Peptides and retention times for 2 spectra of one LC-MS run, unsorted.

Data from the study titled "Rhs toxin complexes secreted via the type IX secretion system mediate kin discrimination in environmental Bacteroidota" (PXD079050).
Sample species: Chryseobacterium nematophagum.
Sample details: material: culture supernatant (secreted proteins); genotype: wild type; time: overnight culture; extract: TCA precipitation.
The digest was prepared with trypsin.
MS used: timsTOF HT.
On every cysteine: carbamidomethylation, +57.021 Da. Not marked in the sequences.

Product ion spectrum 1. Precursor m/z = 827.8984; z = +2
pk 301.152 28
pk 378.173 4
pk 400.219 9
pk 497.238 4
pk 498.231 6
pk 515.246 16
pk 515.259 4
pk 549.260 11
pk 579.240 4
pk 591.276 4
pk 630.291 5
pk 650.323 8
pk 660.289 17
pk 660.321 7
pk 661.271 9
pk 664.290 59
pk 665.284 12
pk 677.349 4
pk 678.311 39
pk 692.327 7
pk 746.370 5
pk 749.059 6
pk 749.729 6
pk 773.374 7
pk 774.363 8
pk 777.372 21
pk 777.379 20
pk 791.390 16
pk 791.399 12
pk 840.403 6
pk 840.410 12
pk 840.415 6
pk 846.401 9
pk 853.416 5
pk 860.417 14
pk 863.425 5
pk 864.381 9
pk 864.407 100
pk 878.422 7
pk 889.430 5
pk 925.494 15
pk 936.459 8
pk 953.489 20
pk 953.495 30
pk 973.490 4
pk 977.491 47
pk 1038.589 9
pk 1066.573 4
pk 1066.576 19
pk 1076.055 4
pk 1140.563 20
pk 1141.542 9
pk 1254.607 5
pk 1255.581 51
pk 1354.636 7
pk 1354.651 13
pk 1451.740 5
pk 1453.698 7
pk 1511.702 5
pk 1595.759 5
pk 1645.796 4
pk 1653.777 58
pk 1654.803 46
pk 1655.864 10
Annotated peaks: 549.260 y5; 664.290 y6 +N[Deamidated]; 777.372 y7 +L; 864.407 y8 +S; 977.491 y9 +I; 1140.563 y10 +Y; 1255.581 y11 +D; 1354.651 y12 +V; 301.152 b3 +SNV; 400.219 b4 +V; 515.246 b5 +D; 678.311 b6 +Y; 791.390 b7 +I; 878.422 b8 +S; 846.401 y8-H2O; 497.238 b5-H2O; 774.363 b7-NH3; 860.417 b8-H2O; 973.490 b9-H2O; 1654.803 precursor
Candidate: SNVVDYISLN[Deamidated]GTSER
Confidence: 98%
RT (min): 41.6

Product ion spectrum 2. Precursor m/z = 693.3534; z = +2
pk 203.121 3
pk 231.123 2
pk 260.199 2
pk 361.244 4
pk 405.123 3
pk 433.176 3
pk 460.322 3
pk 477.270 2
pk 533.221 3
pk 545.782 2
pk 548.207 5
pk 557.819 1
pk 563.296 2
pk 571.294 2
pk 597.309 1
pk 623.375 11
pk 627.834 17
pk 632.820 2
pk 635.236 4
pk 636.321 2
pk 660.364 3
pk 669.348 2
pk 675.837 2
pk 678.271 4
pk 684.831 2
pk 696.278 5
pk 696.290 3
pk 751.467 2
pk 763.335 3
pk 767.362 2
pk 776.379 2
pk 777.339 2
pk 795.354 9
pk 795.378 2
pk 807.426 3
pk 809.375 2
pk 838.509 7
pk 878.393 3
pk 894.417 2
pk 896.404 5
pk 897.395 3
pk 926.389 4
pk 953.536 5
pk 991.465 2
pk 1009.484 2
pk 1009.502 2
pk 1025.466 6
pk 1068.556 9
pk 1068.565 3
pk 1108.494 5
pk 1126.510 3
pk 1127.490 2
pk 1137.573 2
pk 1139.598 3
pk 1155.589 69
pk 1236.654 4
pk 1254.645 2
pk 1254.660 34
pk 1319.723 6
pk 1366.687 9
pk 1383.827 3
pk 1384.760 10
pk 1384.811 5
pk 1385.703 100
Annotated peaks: 260.199 y2 +IK; 361.244 y3 +T; 460.322 y4 +V; 623.375 y5 +Y; 751.467 y6 +K; 838.509 y7 +S; 953.536 y8 +D; 477.270 y8(2+); 1068.556 y9 +D; 1155.589 y10 +S; 1254.660 y11 +V; 627.834 y11(2+); 433.176 b4; 548.207 b5 +D; 635.236 b6 +S; 763.335 b7 +K; 926.389 b8 +Y; 1025.466 b9 +V; 1126.510 b10 +T; 1137.573 y10-H2O; 1236.654 y11-H2O; 1108.494 b10-H2O; 203.121 a2; 684.831 precursor-NH3(2+); 1385.703 precursor
Candidate: MVSDDSKYVTIK
Confidence: 99%
RT (min): 28.1